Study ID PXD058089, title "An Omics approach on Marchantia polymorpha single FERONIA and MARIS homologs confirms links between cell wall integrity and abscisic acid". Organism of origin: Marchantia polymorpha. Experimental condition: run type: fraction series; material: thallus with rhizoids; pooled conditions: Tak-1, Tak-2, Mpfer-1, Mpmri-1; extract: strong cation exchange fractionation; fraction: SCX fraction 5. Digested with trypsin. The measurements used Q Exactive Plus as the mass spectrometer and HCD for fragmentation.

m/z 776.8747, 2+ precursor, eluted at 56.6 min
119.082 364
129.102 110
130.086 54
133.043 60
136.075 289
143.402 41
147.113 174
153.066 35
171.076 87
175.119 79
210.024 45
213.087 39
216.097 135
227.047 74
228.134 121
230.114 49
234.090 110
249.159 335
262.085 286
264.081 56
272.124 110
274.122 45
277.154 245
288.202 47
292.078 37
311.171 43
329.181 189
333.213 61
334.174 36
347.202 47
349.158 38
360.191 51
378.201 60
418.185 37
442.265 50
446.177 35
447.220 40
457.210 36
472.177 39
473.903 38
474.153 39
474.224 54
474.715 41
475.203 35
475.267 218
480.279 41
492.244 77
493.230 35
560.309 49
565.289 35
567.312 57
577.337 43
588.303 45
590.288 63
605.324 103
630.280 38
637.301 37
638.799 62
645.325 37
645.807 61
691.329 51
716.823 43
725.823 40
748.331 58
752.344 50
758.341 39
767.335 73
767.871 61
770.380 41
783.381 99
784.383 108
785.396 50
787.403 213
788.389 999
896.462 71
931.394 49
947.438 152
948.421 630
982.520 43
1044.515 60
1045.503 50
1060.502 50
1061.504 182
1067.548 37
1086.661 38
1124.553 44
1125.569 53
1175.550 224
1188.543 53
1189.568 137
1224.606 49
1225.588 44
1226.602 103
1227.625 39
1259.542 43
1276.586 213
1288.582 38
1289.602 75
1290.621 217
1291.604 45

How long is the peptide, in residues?
A total of 14 residues.

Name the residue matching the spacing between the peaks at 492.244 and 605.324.
The separation is 113.080, consistent with leucine or isoleucine (L/I) at residue mass 113.084.

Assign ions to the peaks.
- 175.119: y1 +R
- 347.202: y3 +TA
- 475.267: y5 +GA
- 590.288: y6 +N(+0.98)
- 691.329: y7 +T
- 788.389: y8 +P
- 948.421: y9 +C(+57.02)
- 474.715: y9 2+
- 1061.504: y10 +L
- 1175.550: y11 +N
- 1276.586: y12 +T
- 638.799: y12 2+
- 277.154: b2 +YL
- 378.201: b3 +T
- 492.244: b4 +N
- 605.324: b5 +L
- 770.380: y8-H2O
- 931.394: y9-NH3
- 630.280: y12-NH3 2+
- 360.191: b3-H2O
- 588.303: b5-NH3
- 748.331: b6-NH3
- 1188.543: b11-H2O
- 249.159: a2
- 577.337: a5
- 767.871: precursor-H2O 2+
- 216.097: int TN
- 228.134: int NL
- 230.114: int GAT
- 274.122: int LC(+57.02)
- 311.171: int LTN-H2O
- 329.181: int LTN
- 442.265: int LTNL
- 133.043: imm(C(cam))
- 136.075: imm(Y)

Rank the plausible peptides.
YLTNLC(+57.02)PTN(+0.98)GATAR - confident, 99%

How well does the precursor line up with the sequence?
The error is -0.2 ppm, given a calculated m/z of 776.8748.

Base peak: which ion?
m/z 788.389 represents y8, namely the last 8 residues (PTNGATAR), charge 1+.

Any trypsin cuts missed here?
None present.

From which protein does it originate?
peroxidase (AXG93_1847s1510, A0A176VIS0), residues 359 to 372.